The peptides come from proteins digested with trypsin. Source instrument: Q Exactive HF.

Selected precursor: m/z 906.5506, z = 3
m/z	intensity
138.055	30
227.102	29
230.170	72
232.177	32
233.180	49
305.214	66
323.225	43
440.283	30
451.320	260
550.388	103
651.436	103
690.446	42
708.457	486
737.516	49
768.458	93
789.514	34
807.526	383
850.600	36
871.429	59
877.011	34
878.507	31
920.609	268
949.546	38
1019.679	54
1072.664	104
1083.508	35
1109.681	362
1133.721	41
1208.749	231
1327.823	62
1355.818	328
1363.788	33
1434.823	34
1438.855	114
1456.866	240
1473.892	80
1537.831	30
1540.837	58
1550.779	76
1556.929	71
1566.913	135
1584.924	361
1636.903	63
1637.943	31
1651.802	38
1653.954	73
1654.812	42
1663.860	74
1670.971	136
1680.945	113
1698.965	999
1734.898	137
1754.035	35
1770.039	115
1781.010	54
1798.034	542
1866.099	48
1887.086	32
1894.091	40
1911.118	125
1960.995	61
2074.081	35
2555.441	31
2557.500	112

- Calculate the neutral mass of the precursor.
  It is 2716.630 Da, since (m/z − 1.00728) × 3 gives that value.

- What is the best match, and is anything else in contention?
  (+304.21)-K(+304.21)LGSDVFTQNVIVGTVK(+304.21) (99%)

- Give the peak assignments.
  451.320 -> y1 +K(+304.21); 550.388 -> y2 +V; 651.436 -> y3 +T; 708.457 -> y4 +G; 807.526 -> y5 +V; 920.609 -> y6 +I; 1019.679 -> y7 +V; 1133.721 -> y8 +N; 737.516 -> b1 +(+304.21)-K(+304.21); 850.600 -> b2 +L; 1109.681 -> b5 +GSD; 1208.749 -> b6 +V; 1355.818 -> b7 +F; 1456.866 -> b8 +T; 1584.924 -> b9 +Q; 1698.965 -> b10 +N; 1798.034 -> b11 +V; 1911.118 -> b12 +I; 690.446 -> y4-H2O; 789.514 -> y5-H2O; 1438.855 -> b8-H2O; 1566.913 -> b9-H2O; 1680.945 -> b10-H2O; 1781.010 -> b11-NH3; 1894.091 -> b12-NH3; 1327.823 -> a7; 1556.929 -> a9; 1670.971 -> a10; 1770.039 -> a11; 305.214 -> tag ion

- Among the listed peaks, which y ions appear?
  y1, y2, y3, y4, y5, y6, y7 and y8.